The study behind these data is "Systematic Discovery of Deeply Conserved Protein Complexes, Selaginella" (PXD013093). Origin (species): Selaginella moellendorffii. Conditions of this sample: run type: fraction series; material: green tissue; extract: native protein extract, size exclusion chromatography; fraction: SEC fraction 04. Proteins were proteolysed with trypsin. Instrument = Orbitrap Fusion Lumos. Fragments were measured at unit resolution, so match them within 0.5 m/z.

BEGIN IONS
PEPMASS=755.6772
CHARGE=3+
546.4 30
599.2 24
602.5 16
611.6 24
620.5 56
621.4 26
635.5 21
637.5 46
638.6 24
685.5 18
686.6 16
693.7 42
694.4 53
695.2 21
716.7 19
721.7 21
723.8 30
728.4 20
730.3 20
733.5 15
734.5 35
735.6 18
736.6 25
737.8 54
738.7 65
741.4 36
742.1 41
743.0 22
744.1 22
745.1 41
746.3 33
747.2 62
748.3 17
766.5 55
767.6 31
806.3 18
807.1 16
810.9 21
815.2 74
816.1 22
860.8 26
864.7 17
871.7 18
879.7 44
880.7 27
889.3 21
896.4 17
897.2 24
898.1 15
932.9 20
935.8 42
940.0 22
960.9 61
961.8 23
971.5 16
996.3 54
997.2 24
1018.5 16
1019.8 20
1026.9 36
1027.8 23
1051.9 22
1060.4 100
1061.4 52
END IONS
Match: FRGEEDDDFQFLEYQAQK
Confidence: 90%
Modifications: none | Chemical formula: C101H141N25O35 | Matched intensity: 29% | Bond coverage: 8 of 17 | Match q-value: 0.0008 | Precursor neutral mass: 2264.010 Da
Assigned peaks:
m/z 620.5: b10^2+
m/z 637.5: y5
m/z 638.6: y5 iso1
m/z 734.5: b6
m/z 735.6: b6 iso1
m/z 766.5: y6
m/z 767.6: y6 iso1
m/z 815.2: b13^2+
m/z 879.7: y7
m/z 880.7: y7 iso1
m/z 896.4: b14^2+
m/z 996.3: b16^2+
m/z 1060.4: b17^2+